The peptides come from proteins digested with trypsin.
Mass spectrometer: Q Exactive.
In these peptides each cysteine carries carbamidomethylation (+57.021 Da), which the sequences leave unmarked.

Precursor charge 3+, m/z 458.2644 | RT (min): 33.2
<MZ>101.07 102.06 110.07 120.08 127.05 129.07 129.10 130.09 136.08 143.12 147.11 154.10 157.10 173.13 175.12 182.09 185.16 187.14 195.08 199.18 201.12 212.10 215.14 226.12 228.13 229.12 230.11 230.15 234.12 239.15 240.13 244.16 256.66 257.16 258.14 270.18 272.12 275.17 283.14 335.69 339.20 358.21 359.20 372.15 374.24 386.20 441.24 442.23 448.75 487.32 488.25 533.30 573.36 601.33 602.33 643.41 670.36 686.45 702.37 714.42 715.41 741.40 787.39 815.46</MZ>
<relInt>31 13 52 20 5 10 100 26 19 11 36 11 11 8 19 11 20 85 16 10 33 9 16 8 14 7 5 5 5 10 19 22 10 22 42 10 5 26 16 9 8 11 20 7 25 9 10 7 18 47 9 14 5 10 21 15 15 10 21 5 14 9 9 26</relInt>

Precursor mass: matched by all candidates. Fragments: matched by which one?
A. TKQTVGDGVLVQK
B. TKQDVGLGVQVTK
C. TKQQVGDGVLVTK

A: TKQTVGDGVLVQK. Looking at matched b and y ions, we get 10 for A, 3 for B and 3 for C.

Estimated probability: 0.99
Peak identities:
- 129.10: y1-18
- 487.32: y4
- 258.14: y2-17
- 147.11: y1
- 101.07: imm Q
- 275.17: y2
- 815.46: y8
- 130.09: y1-17
- 374.24: y3
- 244.16: y4^2
- 257.16: y2-18
- 643.41: y6
- 358.21: b3
- 270.18: internal GVL
- 441.24: b4-18
- 386.20: internal QTVG
- 787.39: b8
- 339.20: y10^3
- 442.23: b4-17
- 230.15: b2
- 272.12: internal VGD